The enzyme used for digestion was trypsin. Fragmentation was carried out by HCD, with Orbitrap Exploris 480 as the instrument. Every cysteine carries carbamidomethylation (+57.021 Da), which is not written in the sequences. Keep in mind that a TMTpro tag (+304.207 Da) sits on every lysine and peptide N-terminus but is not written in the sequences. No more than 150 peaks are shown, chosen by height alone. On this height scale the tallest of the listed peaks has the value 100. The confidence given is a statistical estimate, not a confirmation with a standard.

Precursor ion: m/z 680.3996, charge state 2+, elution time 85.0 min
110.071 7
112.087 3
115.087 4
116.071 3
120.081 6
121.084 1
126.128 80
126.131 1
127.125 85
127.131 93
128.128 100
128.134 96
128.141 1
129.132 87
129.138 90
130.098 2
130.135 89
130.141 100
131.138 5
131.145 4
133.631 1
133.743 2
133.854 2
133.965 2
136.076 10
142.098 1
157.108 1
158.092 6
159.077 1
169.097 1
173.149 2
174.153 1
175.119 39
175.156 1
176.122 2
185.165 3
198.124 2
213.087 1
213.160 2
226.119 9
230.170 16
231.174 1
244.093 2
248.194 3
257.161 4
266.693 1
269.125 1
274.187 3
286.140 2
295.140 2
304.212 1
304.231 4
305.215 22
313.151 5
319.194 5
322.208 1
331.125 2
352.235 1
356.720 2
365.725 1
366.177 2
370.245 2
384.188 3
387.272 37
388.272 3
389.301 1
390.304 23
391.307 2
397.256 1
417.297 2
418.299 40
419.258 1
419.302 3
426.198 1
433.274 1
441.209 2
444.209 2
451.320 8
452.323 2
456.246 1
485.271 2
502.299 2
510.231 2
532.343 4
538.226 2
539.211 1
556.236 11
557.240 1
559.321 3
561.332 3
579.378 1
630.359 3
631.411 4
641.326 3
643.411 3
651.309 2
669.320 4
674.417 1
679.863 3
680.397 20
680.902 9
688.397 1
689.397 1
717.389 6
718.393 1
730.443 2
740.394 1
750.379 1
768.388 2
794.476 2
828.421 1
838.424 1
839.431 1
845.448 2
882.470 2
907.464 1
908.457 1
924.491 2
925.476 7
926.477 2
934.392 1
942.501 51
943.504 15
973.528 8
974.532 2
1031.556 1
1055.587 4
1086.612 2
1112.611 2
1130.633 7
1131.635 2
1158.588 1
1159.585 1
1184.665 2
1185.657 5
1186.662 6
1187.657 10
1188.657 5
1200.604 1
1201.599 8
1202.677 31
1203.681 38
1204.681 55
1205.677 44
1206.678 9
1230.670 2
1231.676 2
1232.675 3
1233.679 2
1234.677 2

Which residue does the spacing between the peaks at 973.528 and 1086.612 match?
Gap 113.084: leucine or isoleucine (L/I), residue mass 113.084.

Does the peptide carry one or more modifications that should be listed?
Nope.

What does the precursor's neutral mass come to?
1358.785 Da. Working: subtract the proton mass 1.00728 from the m/z, then multiply by 2.

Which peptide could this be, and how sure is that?
LPQSAGDLVR
How sure: 0.99

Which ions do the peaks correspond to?
112.087	imm(R-NH3)
126.128	tag reporter
126.131	tag reporter
127.125	tag reporter
127.131	tag reporter
128.128	tag reporter
128.134	tag reporter
128.141	tag reporter
129.132	tag reporter
129.138	tag reporter
130.135	tag reporter
130.141	tag reporter
131.138	tag reporter
131.145	tag reporter
157.108	y_1-H2O
158.092	y_1-NH3
159.077	internal SA
175.119	y_1
176.122	y_1 13C
185.165	internal LV-CO
198.124	internal PQ-CO
213.160	internal LV
226.119	internal PQ
244.093	internal AGD
257.161	y_2-NH3
274.187	y_2
286.140	internal GDL
295.140	internal PQS-H2O
305.215	tag ion
313.151	internal PQS
331.125	internal SAGD
370.245	y_3-NH3
384.188	internal PQSA
387.272	y_3
388.272	y_3 13C
390.304	a_1
391.307	a_1 13C
418.299	b_1
419.302	b_1 13C
441.209	internal PQSAG
485.271	y_4-NH3
502.299	y_4
556.236	internal PQSAGD
557.240	internal PQSAGD 13C
559.321	y_5
630.359	y_6
643.411	b_3
680.397	precursor++
680.902	precursor++ 13C
717.389	y_7
718.393	y_7 13C
730.443	b_4
828.421	y_8-NH3
845.448	y_8
924.491	y_9-H2O
925.476	y_9-NH3
926.477	y_9-NH3 13C
942.501	y_9
943.504	y_9 13C
973.528	b_7
974.532	b_7 13C
1086.612	b_8